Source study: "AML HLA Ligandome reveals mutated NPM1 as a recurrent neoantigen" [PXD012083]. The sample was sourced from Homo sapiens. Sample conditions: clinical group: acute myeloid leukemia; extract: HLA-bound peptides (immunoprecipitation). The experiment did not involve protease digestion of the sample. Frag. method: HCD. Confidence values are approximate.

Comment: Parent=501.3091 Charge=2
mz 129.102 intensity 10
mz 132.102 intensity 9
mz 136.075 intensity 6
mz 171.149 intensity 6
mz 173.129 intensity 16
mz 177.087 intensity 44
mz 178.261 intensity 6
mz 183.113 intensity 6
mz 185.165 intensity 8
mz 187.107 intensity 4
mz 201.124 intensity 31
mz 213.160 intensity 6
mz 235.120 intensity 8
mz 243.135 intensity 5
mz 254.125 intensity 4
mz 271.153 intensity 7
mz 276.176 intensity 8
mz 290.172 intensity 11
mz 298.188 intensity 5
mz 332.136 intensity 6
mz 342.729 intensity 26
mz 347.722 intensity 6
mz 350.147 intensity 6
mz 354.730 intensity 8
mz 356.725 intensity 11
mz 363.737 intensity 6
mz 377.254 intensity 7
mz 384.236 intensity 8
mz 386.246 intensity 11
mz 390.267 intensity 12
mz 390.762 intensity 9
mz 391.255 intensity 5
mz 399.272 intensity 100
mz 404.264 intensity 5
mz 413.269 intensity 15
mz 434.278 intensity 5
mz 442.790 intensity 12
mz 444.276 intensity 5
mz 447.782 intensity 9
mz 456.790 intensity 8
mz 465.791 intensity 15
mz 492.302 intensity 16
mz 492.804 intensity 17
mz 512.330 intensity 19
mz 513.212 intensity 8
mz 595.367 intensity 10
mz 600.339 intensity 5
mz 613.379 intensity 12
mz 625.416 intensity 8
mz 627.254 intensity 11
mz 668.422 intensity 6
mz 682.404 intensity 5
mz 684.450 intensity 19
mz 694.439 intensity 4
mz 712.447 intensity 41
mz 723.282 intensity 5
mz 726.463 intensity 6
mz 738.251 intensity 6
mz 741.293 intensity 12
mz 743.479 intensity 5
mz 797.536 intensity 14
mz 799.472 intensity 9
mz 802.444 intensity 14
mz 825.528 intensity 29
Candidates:
1) NRLKTVLSA, 99%
Modified residues: none
Molecular formula: C43H80N14O13
Calculated monoisotopic mass: 1000.6029 Da
Precursor mass error: +0.7 ppm
Explained intensity: 41%
Bonds covered: 7 of 8
Order not shown by the fragments: N1-R2
Peaks accounted for: 177.087 (y2), 254.125 (b2-NH3), 271.153 (b2), 290.172 (y3), 298.188 (b5-H2O++), 347.722 (b6-H2O++), 356.725 (b6++), 384.236 (b3), 404.264 (b7-H2O++), 413.269 (b7++), 447.782 (b8-H2O++), 456.790 (b8++), 492.302 (prec-H2O++), 492.804 (prec-H2O++ M+1), 512.330 (b4), 595.367 (b5-H2O), 613.379 (b5), 684.450 (a6), 694.439 (b6-H2O), 712.447 (b6), 797.536 (a7), 825.528 (b7)